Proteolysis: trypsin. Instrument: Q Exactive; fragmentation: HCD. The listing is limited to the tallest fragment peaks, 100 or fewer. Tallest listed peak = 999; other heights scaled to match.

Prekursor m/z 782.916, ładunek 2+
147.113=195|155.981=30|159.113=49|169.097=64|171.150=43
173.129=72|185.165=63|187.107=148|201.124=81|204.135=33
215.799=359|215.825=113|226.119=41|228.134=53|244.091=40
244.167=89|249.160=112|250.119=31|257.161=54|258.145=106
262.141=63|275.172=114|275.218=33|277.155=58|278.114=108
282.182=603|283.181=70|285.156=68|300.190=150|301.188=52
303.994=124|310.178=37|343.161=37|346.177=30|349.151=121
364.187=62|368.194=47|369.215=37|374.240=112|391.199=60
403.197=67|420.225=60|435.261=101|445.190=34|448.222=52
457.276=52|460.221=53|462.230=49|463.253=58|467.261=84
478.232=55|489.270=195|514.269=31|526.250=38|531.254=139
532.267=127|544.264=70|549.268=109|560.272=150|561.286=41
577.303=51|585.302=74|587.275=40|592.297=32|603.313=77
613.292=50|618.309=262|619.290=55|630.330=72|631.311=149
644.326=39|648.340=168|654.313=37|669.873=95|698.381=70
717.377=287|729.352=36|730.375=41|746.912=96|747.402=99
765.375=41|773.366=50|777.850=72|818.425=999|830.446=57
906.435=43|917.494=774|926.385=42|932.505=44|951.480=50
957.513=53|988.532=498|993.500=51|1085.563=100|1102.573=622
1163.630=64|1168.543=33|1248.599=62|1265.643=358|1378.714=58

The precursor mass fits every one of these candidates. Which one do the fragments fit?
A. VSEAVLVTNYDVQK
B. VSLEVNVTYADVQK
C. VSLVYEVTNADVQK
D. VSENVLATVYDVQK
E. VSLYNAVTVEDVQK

E = VSLYNAVTVEDVQK. b and y ions matched in the spectrum: 6 for A, 8 for B, 8 for C, 6 for D and 18 for E.

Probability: 99%
Assigned peaks: 147.113: y1+, 159.113: a2+, 169.097: b2-H2O+, 173.129: SL-CO internal, 187.107: b2+, 201.124: SL internal, 228.134: VQ internal, 249.160: LY-CO internal, 250.119: YN-CO internal, 257.161: y2-H2O+, 258.145: y2-NH3+, 275.172: y2+, 277.155: LY internal, 278.114: YN internal, 282.182: b3-H2O+, 285.156: NAV internal, 300.190: b3+, 343.161: DVQ internal, 346.177: SLY-H2O internal, 349.151: YNA internal, 364.187: SLY internal, 374.240: y3+, 391.199: LYN internal, 435.261: a4+, 445.190: TVED internal, 448.222: YNAV internal, 463.253: b4+, 478.232: SLYN internal, 489.270: y4+, 560.272: b5-NH3+, 577.303: b5+, 618.309: y5+, 630.330: b6-H2O+, 631.311: b6-NH3+, 648.340: b6+, 717.377: y6+, 730.375: b7-NH3+, 747.402: b7+, 818.425: y7+, 830.446: b8-H2O+, 917.494: y8+, 988.532: y9+, 1102.573: y10+, 1248.599: y11-NH3+, 1265.643: y11+, 1378.714: y12+